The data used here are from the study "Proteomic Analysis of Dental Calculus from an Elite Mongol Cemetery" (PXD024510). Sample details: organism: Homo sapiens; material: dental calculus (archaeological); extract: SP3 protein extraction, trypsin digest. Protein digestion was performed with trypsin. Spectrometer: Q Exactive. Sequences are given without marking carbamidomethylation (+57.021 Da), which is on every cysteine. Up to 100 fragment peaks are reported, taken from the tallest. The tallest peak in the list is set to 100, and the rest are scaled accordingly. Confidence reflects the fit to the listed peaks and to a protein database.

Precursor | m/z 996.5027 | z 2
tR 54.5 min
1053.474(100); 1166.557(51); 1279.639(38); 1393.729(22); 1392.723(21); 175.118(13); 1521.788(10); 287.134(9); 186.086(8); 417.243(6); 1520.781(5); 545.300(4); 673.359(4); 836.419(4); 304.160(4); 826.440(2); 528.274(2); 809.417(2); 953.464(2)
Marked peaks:
175.118,y1
304.160,y2
417.243,y3
545.300,y4
673.359,y5
836.419,y6
1053.474,y8
1166.557,y9
1279.639,y10
1392.723,y11
1520.781,y12
186.086,b2
287.134,b3
826.440,b8
528.274,y4-NH3
809.417,b8-NH3
1393.729,y11 isotope
Candidates:
#1 GQTGQQLLIGCYQQLER - 99%
Elemental formula: C84H138N26O28S | Monoisotopic mass: 1990.9895 Da | Mass error: +0.7 ppm | Bonds covered: 13 of 16 | Neutral mass: 1990.991 Da